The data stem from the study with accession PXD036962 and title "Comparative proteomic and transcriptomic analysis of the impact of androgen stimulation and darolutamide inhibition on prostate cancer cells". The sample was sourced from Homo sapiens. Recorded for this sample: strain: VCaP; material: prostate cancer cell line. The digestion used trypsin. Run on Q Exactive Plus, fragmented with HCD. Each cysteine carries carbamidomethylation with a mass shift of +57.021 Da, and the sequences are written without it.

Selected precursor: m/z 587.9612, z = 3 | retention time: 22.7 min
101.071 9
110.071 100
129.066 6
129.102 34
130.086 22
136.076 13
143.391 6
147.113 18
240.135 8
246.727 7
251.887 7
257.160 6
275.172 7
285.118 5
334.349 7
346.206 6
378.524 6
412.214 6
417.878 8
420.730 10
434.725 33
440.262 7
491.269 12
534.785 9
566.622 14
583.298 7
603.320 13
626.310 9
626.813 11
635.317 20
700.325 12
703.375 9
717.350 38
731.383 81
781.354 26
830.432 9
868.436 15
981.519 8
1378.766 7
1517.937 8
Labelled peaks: [(101.071, "immonium Q"), (110.071, "immonium H"), (129.102, "y1-H2O"), (130.086, "y1-NH3"), (136.076, "immonium Y"), (147.113, "y1"), (257.160, "y2-H2O"), (275.172, "y2"), (346.206, "y3"), (434.725, "b7²⁺"), (440.262, "b4"), (491.269, "b8²⁺"), (534.785, "b9²⁺"), (583.298, "b10-NH3²⁺"), (603.320, "b5"), (626.310, "b11-H2O²⁺"), (626.813, "b11-NH3²⁺"), (635.317, "b11²⁺"), (700.325, "b12-NH3²⁺"), (717.350, "y7-CH4SO"), (731.383, "b6"), (781.354, "y7"), (830.432, "y8-CH4SO"), (868.436, "b7"), (981.519, "b8")]
Potential peptides:
1. RPVSYQHLSNSM[+15.9949]AQK: 99%
Modified residues: oxidation on M12
Molecular formula: C74H120N24O24S
Explained intensity: 82%
Backbone bonds with an ion: 10 of 14
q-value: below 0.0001
Protein's organism: Homo sapiens